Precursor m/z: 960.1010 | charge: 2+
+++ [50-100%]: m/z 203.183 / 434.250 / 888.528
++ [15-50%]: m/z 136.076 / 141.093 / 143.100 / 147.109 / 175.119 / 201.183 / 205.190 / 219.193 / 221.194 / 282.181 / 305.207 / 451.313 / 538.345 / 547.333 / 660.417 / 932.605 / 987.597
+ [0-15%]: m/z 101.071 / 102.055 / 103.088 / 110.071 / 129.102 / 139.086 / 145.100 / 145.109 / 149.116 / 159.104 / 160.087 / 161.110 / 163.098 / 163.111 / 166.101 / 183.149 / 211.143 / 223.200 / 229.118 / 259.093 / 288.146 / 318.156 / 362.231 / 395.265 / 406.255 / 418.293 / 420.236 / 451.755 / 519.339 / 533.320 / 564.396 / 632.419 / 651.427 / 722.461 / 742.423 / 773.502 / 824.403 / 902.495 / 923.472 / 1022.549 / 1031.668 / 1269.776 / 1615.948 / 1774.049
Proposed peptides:
1. (itraq8)-EIIIDVPLALSK(itraq8) - 99%
Formula: C75[13C]14H155N19[15N]2O24 | Theoretical neutral mass: 1918.1964 Da | Explained intensity: 46% | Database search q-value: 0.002 | Source protein: Photosystem I reaction center subunit III (psaF, B0JUV3) | Protein's organism: Microcystis aeruginosa | Precursor neutral mass: 1918.187 Da
Fragment ions:
- 102.055: E immonium
- 183.149: PL-CO internal
- 211.143: PL internal
- 229.118: ID internal
- 282.181: PLA internal
- 406.255: a1
- 434.250: b1
- 451.313: y1
- 519.339: a2
- 538.345: y2
- 547.333: b2
- 632.419: a3
- 651.427: y3
- 660.417: b3
- 722.461: y4
- 773.502: b4
- 888.528: b5
- 932.605: y6
- 987.597: b6
- 1031.668: y7

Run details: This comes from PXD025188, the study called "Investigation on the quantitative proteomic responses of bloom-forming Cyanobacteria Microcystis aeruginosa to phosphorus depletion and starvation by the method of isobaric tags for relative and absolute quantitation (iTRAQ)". This sample is of Microcystis aeruginosa origin. The sample: strain: FACHB-905; material: cells; medium: BG-11 with varied phosphorus; time: 7 days; mixed conditions: phosphorus 5.4 mg/L (2 replicates), 0.054 mg/L (3 replicates), 0 mg/L (3 replicates); fraction: SCX fraction 9. The digest was prepared with trypsin. Spectra were recorded on Q Exactive HF using HCD fragmentation.